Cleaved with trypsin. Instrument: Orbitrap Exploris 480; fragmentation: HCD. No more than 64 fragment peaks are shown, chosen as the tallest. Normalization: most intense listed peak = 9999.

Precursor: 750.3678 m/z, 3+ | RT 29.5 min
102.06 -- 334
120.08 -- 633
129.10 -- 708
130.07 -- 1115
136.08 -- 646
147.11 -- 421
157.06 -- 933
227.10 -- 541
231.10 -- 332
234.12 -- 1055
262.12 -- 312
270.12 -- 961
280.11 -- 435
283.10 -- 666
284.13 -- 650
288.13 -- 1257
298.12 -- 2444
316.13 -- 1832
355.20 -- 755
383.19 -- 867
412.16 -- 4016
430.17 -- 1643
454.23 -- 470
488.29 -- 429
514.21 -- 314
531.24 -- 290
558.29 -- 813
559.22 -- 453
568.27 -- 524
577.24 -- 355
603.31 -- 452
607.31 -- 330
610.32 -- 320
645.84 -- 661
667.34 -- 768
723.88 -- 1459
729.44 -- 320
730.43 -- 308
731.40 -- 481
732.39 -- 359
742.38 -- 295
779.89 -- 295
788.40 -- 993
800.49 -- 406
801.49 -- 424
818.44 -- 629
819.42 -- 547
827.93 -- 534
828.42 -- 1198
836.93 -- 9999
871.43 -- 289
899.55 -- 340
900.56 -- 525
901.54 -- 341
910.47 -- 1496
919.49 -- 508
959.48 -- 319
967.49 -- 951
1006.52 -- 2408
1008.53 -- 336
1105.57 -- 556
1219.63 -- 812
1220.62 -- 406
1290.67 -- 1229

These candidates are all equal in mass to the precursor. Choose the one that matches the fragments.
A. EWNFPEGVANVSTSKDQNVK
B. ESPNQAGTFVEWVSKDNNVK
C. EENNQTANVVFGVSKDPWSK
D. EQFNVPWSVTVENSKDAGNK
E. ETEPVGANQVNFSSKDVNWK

A, which is EWNFPEGVANVSTSKDQNVK. b and y ions matched: 20 for A, 1 for B, 1 for C, 1 for D and 2 for E.

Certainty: 99%
Marked peaks: 102.06 [a(1)], 120.08 [imm. F], 129.10 [y(1)-H2O], 147.11 [y(1)], 227.10 [int(PE)], 234.12 [int(NF-CO)], 262.12 [int(NF)], 284.13 [int(PEG)], 288.13 [a(2)], 298.12 [b(2)-H2O], 316.13 [b(2)], 383.19 [int(PEGV)], 412.16 [b(3)-H2O], 430.17 [b(3)], 454.23 [int(PEGVA)], 488.29 [y(4)], 559.22 [b(4)-H2O], 568.27 [int(PEGVAN)], 577.24 [b(4)], 603.31 [y(5)], 607.31 [y(17)+++], 610.32 [y(11)++], 645.84 [y(12)++], 723.88 [y(14)++], 731.40 [y(6)], 779.89 [y(15)-NH3++], 788.40 [y(15)++], 818.44 [y(7)], 827.93 [y(16)-H2O++], 828.42 [y(16)-NH3++], 836.93 [y(16)++], 910.47 [y(17)++], 919.49 [y(8)], 967.49 [y(18)++], 1006.52 [y(9)], 1105.57 [y(10)], 1219.63 [y(11)], 1290.67 [y(12)]